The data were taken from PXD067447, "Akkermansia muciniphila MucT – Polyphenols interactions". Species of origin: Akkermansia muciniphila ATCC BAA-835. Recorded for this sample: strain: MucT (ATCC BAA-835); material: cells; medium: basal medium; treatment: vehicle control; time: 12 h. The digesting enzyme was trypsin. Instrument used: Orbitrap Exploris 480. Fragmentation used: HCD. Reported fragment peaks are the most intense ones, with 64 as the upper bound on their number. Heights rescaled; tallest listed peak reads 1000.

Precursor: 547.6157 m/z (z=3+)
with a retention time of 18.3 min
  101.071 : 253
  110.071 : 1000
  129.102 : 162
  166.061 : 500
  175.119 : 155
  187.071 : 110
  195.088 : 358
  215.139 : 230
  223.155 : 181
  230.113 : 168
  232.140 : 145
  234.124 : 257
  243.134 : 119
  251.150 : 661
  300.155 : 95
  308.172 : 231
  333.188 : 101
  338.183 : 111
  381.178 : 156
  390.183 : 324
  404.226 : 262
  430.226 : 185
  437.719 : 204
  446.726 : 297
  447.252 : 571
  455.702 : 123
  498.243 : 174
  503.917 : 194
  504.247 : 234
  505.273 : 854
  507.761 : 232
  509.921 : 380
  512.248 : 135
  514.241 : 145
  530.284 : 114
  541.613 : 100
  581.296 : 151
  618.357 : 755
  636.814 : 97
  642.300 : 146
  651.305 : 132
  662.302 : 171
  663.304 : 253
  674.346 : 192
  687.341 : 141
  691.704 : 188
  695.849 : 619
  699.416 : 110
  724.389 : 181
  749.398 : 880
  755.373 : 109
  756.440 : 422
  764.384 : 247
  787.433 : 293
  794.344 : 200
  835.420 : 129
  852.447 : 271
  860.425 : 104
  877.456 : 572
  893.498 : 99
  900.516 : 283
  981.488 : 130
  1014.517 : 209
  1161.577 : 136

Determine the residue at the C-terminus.
R, arginine.

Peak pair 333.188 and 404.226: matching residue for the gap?
The spacing comes out at 71.038. That corresponds to alanine (A), residue mass 71.037.

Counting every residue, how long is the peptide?
14 amino acid residues.

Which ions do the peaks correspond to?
{"y(1) +R": 175.12, "y(2) +G": 232.14, "y(3) +T": 333.19, "y(4) +A": 404.23, "y(5) +T": 505.27, "y(6) +L": 618.36, "y(7) +M": 749.40, "y(8) +Q": 877.46, "y(9) +H": 1014.52, "y(9) 2+": 507.76, "y(10) +F": 1161.58, "y(10) 2+": 581.30, "y(12) 2+ +TQ": 695.85, "y(13) 3+ +H": 509.92, "b(2) +IH": 251.15, "b(6)": 764.38, "b(7) 2+ +Q": 446.73, "b(8) 2+ +M": 512.25, "y(8)-NH3": 860.43, "y(8)-H2O 2+": 430.23, "y(11)-NH3 2+": 636.81, "y(12)-NH3 2+": 687.34, "y(13)-H2O 2+": 755.37, "b(7)-H2O 2+": 437.72, "a(2)": 223.16, "parent-H2O 3+": 541.61, "LT internal": 215.14, "TQ internal": 230.11, "HTQF internal": 514.24, "immonium Q": 101.07, "immonium H": 110.07}

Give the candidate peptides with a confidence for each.
1) IHTQFHQMLTATGR (0.99)
Further peaks fit a co-eluting peptide: SLHGNISLPR (2+), giving b(3) 338.18, y(6) 699.42, y(7) 756.44, y(8) 893.50